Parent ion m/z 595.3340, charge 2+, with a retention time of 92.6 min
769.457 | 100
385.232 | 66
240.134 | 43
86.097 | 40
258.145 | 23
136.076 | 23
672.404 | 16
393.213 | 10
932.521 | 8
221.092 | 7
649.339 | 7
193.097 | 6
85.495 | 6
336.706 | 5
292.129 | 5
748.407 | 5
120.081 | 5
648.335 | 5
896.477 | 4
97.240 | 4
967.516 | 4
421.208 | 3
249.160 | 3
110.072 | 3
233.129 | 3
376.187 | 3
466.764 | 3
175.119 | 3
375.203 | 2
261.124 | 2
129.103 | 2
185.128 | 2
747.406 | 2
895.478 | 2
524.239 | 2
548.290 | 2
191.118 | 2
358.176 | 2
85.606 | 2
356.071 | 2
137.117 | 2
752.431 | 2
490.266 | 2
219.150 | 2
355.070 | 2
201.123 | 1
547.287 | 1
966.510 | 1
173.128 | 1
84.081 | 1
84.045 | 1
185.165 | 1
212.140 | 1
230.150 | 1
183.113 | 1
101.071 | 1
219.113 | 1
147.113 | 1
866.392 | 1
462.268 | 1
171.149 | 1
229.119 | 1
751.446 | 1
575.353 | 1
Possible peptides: {"GSLYPPLSSIR": "very high, 99%"}
Elemental formula: C54H88N14O16
Intensity explained: 77%
Species: Drosophila melanogaster
Peaks accounted for: y1 +R 175.12 | y4 +SSI 462.27 | y5 +L 575.35 | y6 +P 672.40 | y6^2+ 336.71 | y7 +P 769.46 | y7^2+ 385.23 | y8 +Y 932.52 | y8^2+ 466.76 | b3 +GSL 258.15 | b4 +Y 421.21 | y7-H2O 751.45 | y7-NH3 752.43 | b3-H2O 240.13 | a3 230.15 | a4 393.21 | internal-SL-CO 173.13 | internal-SL-H2O 183.11 | internal-SL 201.12 | internal-YP-CO 233.13 | internal-YP 261.12 | internal-YPP 358.18 | Imm-L/I 86.10 | Imm-Y 136.08

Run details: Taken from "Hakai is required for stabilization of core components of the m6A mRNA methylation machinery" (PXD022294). The origin of the sample is Drosophila melanogaster. Sample conditions: strain: S2R+; material: cells; silac mix: Hakai knockdown (heavy) vs lacZ control knockdown (light), forward. Digestion was done with trypsin. These are HCD spectra acquired on Q Exactive Plus.